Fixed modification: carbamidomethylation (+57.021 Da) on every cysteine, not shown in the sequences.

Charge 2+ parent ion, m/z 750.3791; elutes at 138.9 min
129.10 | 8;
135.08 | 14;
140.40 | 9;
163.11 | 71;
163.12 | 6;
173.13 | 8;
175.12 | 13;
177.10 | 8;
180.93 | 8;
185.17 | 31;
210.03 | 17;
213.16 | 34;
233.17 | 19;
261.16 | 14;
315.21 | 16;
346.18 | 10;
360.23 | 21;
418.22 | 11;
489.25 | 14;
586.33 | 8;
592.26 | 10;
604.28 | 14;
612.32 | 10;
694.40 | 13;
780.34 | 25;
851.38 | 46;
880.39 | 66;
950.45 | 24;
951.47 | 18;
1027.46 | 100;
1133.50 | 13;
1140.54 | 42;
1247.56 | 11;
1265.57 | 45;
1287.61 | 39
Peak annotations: 175.12: y1+; 185.17: a2+; 213.16: b2+; 233.17: int LF-CO; 261.16: int LF; 360.23: b3+; 489.25: y4+; 604.28: y5+; 880.39: y7+; 1027.46: y8+; 1140.54: y9+; 1287.61: y10+
Peptide matches:
1. VLFLFEFDEQGR	0.99
Mods: none
Elemental formula: C71H102N16O20
Error: -1.3 ppm
Intensity explained: 50%
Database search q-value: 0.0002
Source protein: Elongator complex protein 1 (ELP1, O95163)
Measured neutral mass: 1498.744 Da

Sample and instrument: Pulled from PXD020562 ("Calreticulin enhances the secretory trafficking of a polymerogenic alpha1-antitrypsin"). Material from Homo sapiens was analysed. The sample: strain: Huh7.5; material: hepatoma cells; treatment: transfected with eYFP-ATZ; extract: GFP-Trap pull-down of eYFP-ATZ. enzyme=trypsin. Fragmentation by HCD.